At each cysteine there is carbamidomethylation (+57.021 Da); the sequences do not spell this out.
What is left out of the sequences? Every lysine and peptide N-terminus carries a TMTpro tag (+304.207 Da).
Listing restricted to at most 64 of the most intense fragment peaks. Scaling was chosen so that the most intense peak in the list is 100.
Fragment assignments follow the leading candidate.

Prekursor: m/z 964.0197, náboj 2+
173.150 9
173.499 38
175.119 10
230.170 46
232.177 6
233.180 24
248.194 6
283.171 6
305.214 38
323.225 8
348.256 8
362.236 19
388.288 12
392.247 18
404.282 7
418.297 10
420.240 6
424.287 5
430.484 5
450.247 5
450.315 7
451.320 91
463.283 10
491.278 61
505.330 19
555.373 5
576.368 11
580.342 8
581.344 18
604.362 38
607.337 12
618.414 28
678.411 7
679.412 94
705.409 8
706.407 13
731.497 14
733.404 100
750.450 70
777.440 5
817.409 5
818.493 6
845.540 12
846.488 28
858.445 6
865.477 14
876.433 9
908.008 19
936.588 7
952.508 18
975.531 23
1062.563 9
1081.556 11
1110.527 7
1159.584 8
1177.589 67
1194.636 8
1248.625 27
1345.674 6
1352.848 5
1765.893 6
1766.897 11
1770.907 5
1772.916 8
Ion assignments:
451.32	y1
679.41	y3
750.45	y4
865.48	y5
952.51	y6
1081.56	y7
1194.64	y8
362.24	b1
491.28	b2
604.36	b3
733.40	b4
846.49	b5
975.53	b6
1062.56	b7
1177.59	b8
1248.63	b9
1345.67	b10
1159.58	b8-H2O
463.28	a2
576.37	a3
705.41	a4
818.49	a5
305.21	tag ion
Peptide: GEIEIESDAPMK (near certain)
Modified residues: only the fixed ones
Molecular formula: C71[13C]14H141N15[15N]4O28S
Calculated mass: 1926.0265 Da
Precursor mass error: -0.9 ppm
Bonds covered: 11 of 11
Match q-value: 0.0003
Source protein: PHD finger protein 3 (Phf3, D3ZKI5)
Residues: 1040-1051
Species: Rattus norvegicus
Precursor neutral mass: 1926.025 Da

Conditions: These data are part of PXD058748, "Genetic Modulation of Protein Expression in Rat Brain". Species of origin: Rattus norvegicus. Experimental condition: material: whole brain. Protein cleavage by trypsin. Setup: Orbitrap Fusion, HCD.